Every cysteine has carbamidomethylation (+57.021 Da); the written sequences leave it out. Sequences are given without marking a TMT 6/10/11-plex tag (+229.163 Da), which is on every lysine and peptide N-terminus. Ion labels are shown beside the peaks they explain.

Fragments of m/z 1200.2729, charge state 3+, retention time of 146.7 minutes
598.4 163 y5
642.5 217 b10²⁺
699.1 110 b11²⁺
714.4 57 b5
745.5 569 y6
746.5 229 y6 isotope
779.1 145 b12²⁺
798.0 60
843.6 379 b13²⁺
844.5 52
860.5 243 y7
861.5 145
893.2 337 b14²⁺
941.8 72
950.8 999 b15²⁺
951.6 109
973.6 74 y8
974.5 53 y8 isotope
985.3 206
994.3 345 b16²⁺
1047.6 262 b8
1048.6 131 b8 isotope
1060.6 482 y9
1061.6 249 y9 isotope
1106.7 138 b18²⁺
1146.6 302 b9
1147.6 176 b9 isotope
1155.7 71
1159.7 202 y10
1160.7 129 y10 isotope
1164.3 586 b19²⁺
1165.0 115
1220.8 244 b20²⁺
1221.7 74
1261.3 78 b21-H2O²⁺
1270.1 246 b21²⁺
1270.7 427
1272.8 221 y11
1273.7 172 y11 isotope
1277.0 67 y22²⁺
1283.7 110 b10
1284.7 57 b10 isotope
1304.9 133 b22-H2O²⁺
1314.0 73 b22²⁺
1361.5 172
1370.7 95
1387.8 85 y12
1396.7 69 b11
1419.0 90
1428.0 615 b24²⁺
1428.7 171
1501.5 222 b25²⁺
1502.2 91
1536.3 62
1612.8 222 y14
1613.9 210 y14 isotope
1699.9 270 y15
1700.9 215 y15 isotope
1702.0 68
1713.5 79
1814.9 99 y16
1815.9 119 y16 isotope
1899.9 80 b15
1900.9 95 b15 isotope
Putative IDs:
* LGEGQFGEVHLCEVDSPQDLVSLDFPLNVR (99%)
PTMs: only the fixed ones
Formula: C156[13C]4H249N40[15N]O51S
Precursor error: -0.2 ppm
Matched intensity: 83%
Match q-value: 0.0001
Protein match: Epithelial discoidin domain-containing receptor 1 (DDR1, Q08345)
Position in protein: 616-645
Organism: Homo sapiens
Observed mass: 3597.797 Da
Order not fixed by the main ion series: L1-Q5, F6-E8, P17-Q18, P26-R30

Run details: The analysed material came from Homo sapiens. Recorded for this sample: fraction: 5. The sample was digested using trypsin. Note that the data were acquired on Orbitrap Fusion Lumos with CID fragmentation. Fragments were measured at unit resolution, so match them within 0.5 m/z.